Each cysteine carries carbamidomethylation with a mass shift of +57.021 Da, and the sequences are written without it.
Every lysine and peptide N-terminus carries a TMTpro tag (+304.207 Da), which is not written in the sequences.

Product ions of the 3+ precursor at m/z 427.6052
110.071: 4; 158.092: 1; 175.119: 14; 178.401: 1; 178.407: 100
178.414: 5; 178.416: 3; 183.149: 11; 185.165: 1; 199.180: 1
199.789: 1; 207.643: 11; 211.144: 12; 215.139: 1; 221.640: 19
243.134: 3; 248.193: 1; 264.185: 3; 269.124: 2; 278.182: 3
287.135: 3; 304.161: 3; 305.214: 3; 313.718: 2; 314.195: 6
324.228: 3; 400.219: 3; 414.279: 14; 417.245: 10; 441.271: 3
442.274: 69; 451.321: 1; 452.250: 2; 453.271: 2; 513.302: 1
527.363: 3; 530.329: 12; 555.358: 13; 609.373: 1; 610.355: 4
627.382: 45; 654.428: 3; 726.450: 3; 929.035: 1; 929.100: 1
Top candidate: HLVPLIER
Conf.: 0.99
Monoisotopic mass: 1279.7937 Da
Error: +0.1 ppm
Share of listed intensity explained: 65%
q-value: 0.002
Neutral mass: 1279.794 Da
Termini: one end was not made by the enzyme
Peak annotations: 175.119 y1 | 304.161 y2 | 417.245 y3 | 530.329 y4 | 627.382 y5 | 314.195 y5(2+) | 726.450 y6 | 442.274 b1 | 221.640 b1(2+) | 555.358 b2 | 278.182 b2(2+) | 654.428 b3 | 158.092 y1-NH3 | 287.135 y2-NH3 | 400.219 y3-NH3 | 513.302 y4-NH3 | 609.373 y5-H2O | 610.355 y5-NH3 | 414.279 a1 | 527.363 a2 | 183.149 int(PL-CO) | 211.144 int(PL) | 215.139 int(IE-CO) | 243.134 int(IE) | 324.228 int(PLI) | 453.271 int(PLIE) | 110.071 imm. H | 305.214 whole tag

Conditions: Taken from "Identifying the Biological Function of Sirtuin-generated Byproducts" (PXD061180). Sample species: Homo sapiens. The sample: strain: HCT116; material: cell lysate; extract: soluble fraction after 48-58 °C heat gradient; multiplexed treatments: water control, O-acetyl-ADP-ribose, ADP-ribose, nicotinamide, NAD, AMP (1 mM each). Digested with trypsin. Data were collected with HCD fragmentation on Orbitrap Fusion Lumos.